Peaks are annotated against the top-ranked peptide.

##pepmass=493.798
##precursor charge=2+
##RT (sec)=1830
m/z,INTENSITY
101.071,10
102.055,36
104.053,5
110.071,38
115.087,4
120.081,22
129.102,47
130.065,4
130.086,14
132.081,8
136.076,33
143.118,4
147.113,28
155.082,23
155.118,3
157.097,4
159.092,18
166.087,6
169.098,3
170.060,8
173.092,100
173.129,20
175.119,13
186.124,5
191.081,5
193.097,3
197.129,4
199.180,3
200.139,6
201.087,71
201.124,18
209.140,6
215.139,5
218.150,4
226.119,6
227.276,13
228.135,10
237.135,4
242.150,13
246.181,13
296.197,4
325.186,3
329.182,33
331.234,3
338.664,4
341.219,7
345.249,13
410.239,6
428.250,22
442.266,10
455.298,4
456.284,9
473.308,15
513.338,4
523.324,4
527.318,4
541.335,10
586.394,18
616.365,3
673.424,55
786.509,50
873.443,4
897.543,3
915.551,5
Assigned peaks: 101.071 (imm. Q); 102.055 (imm. E); 129.102 (y1-H2O); 130.086 (y1-NH3); 147.113 (y1); 173.092 (a2); 173.129 (internal-LS-CO); 200.139 (internal-QV-CO); 201.087 (b2); 201.124 (internal-LS); 228.135 (internal-QV); 242.150 (internal-IQ); 246.181 (y2); 329.182 (internal-SIQ); 341.219 (internal-IQV); 345.249 (y3); 428.250 (internal-SIQV); 442.266 (internal-LSIQ); 455.298 (y4-H2O); 456.284 (y4-NH3); 473.308 (y4); 586.394 (y5); 673.424 (y6); 786.509 (y7); 897.543 (y8-H2O); 915.551 (y8)
Best candidate: AELSIQVVK
Certainty: firm
Mods: none; Chemical formula: C44H79N11O14; Calculated mass: 985.5808 Da; Share of listed intensity explained: 68%; Cleavages seen: 8 of 8; Order not shown by the fragments: none

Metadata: enzyme=trypsin. Ions fragmented via HCD.